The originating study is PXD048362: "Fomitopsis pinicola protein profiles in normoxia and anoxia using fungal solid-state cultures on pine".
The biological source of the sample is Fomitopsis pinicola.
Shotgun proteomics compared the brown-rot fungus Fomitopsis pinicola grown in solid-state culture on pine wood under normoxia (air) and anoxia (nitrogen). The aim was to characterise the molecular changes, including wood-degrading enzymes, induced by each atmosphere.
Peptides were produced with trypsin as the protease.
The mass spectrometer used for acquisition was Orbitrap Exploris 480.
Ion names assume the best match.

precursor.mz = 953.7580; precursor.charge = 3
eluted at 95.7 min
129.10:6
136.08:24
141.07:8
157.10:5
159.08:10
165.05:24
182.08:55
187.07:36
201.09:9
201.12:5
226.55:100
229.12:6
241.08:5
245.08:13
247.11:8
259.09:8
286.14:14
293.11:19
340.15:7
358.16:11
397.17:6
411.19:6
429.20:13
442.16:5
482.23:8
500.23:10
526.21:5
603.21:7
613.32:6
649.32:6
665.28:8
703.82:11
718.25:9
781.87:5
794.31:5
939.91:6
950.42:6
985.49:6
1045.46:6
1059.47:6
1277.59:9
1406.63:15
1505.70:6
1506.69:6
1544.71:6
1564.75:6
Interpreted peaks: 182.08 [y1 +Y] | 1059.47 [y19++] | 245.08 [b2 +ED] | 358.16 [b3 +L] | 429.20 [b4 +A] | 500.23 [b5 +A] | 613.32 [b6 +L] | 985.49 [b9 +EKD] | 1277.59 [b11 +YE] | 1406.63 [b12 +E] | 703.82 [b12++] | 1505.70 [b13 +V] | 781.87 [b14++ +G] | 293.11 [y2-H2O] | 340.15 [b3-H2O] | 411.19 [b4-H2O] | 482.23 [b5-H2O] | 1544.71 [b14-H2O] | 129.10 [int VG-CO] | 141.07 [int SA-H2O] | 157.10 [int VG] | 159.08 [int SA] | 187.07 [int AD] | 201.09 [int AE] | 201.12 [int DL-CO] | 229.12 [int DL] | 241.08 [int EE-H2O] | 259.09 [int EE] | 286.14 [int EVG] | 136.08 [imm Y]
Top candidate: EDLAALEKDYEEVGIDSADAEEVGEY
Reliability: probable, 90%
Chemical formula: C122H183N27O52
Calculated mass: 2858.2505 Da
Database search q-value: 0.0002
Order not shown by the fragments: E1-D2, K8-D9, Y10-E11, I15-E25